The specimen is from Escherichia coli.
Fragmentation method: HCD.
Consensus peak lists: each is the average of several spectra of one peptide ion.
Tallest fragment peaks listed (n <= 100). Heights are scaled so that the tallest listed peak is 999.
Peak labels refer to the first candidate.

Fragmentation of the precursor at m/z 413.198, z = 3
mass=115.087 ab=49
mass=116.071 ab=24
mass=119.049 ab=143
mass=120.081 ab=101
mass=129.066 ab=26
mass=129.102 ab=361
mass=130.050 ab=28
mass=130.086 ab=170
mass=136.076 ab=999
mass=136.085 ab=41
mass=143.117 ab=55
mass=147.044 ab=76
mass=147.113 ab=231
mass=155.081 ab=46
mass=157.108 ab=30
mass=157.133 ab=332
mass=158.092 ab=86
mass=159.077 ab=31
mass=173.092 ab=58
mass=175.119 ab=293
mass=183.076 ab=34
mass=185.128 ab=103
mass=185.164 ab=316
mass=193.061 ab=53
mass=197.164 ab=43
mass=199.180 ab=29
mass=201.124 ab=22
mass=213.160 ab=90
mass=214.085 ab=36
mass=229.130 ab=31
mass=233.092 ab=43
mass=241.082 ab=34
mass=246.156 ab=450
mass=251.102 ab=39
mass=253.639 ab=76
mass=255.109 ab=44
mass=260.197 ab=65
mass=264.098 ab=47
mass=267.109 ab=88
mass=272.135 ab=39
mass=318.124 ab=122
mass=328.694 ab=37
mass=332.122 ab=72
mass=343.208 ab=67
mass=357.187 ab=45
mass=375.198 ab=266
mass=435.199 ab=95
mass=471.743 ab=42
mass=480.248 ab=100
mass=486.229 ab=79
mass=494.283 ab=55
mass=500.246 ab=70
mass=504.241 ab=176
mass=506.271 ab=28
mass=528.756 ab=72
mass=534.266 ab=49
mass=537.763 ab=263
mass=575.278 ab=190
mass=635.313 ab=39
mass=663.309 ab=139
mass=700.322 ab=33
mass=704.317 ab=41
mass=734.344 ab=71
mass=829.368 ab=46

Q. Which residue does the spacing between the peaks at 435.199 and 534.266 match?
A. Difference 99.067, in line with valine (V) (residue mass 99.068).

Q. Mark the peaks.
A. 175.119 is y1, 246.156 is y2, 375.198 is y3, 504.241 is y4, 575.278 is y5, 704.317 is y6, 480.248 is y8^2+, 537.763 is y9^2+, 435.199 is b3, 534.266 is b4, 663.309 is b5, 734.344 is b6, 157.108 is y1-18, 158.092 is y1-17, 229.130 is y2-17, 357.187 is y3-18, 486.229 is y4-18, 528.756 is y9-18^2+, 251.102 is a2, 506.271 is a4, 635.313 is a5, 272.135 is DR internal, 500.246 is DRVE internal, 136.076 is Y immonium

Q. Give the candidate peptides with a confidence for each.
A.
1) YDRVEAEEAR (secure)

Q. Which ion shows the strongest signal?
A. The peak at m/z 136.076 is Y immonium: the immonium ion of tyrosine.